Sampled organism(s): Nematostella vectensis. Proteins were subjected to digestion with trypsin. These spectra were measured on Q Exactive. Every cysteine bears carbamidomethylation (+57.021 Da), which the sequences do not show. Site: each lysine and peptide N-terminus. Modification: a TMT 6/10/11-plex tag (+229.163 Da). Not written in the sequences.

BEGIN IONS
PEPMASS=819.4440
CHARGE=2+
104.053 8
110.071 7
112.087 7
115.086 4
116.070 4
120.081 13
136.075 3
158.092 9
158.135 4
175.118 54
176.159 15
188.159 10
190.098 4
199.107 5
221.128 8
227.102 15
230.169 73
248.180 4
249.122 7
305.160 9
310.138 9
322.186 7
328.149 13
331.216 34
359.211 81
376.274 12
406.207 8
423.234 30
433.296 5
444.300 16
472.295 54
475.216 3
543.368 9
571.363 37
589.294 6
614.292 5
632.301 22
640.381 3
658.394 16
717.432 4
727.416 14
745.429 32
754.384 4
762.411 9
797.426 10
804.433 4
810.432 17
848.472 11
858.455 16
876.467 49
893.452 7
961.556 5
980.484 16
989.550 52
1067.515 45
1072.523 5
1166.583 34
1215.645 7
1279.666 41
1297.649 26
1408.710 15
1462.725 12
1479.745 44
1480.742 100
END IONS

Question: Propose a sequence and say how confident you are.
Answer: ELVSSMLPETFR
Match probability: 99%
Close rivals: n/a

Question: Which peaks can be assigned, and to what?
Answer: 359.21 (b1) | 230.17 (intact tag) | 472.30 (b2) | 175.12 (y1) | 989.55 (b7) | 876.47 (b6) | 1067.52 (y9) | 1279.67 (y11) | 571.36 (b3) | 331.22 (a1) | 1166.58 (y10) | 745.43 (b5) | 423.23 (y3) | 632.30 (y5-NH3) | 810.43 (p-H2O++) | 444.30 (a2) | 858.46 (b6-H2O) | 658.39 (b4) | 980.48 (y8) | 227.10 (internal PE) | 727.42 (b5-H2O) | 120.08 (imm. F) | 328.15 (internal PET) | 848.47 (a6) | 158.09 (y1-NH3) | 543.37 (a3) | 762.41 (y6) | 310.14 (internal PET-H2O) | 305.16 (y2-NH3) | 406.21 (y3-NH3) | 104.05 (imm. M) | 221.13 (internal TF-CO) | 249.12 (internal TF) | 322.19 (y2) | 112.09 (imm. R-NH3) | 893.45 (y7) | 1215.65 (b9) | 961.56 (a7) | 199.11 (internal PE-CO) | 717.43 (a5) | 475.22 (internal PETF) | 640.38 (b4-H2O)

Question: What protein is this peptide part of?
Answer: Deoxynucleoside triphosphate triphosphohydrolase SAMHD1 (NEMVEDRAFT_v1g246030, A7SLH5), residues 542 to 553.

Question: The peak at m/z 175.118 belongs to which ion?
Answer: The signal at m/z 175.118 corresponds to y1, namely the last residue (R), charge 1+.

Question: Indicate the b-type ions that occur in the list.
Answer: b1, b2, b3, b4, b5, b6, b7 and b9.

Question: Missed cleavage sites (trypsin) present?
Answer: The peptide contains none.